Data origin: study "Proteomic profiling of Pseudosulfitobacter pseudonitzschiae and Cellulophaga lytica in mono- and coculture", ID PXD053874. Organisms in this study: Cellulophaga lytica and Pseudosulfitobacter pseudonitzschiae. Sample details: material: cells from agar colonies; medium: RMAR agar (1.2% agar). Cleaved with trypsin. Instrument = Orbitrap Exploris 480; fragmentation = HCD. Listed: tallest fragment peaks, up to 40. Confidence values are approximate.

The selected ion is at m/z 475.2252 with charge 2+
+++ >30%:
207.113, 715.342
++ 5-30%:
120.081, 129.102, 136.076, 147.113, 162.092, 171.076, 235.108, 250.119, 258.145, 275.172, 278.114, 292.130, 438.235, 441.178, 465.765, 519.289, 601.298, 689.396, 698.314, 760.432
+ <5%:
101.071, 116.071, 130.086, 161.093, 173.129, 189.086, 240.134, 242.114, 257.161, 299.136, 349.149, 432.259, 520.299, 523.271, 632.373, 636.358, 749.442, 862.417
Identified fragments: immonium Q (101.071), immonium F (120.081), y1-H2O (129.102), y1-NH3 (130.086), immonium Y (136.076), y1 (147.113), a2 (207.113), b2 (235.108), int(NY-CO) (250.119), y2-H2O (257.161), y2-NH3 (258.145), y2 (275.172), int(NY) (278.114), int(YQ) (292.130), b3 (349.149), y3 (438.235), int(NYY) (441.178), y4 (601.298), y5-NH3 (698.314), y5 (715.342), y6 (862.417)
Match: SFNYYQK (0.99)
PTMs: none
Elemental formula: C45H60N10O13
Calculated mass: 948.4341 Da
Precursor mass error: +1.8 ppm
Backbone bonds with an ion: 6 of 6
Protein: Uncharacterized protein (Celly_1003, F0RE70)
Protein positions: 72-78
Taxon: Cellulophaga lytica
Order not shown by the fragments: none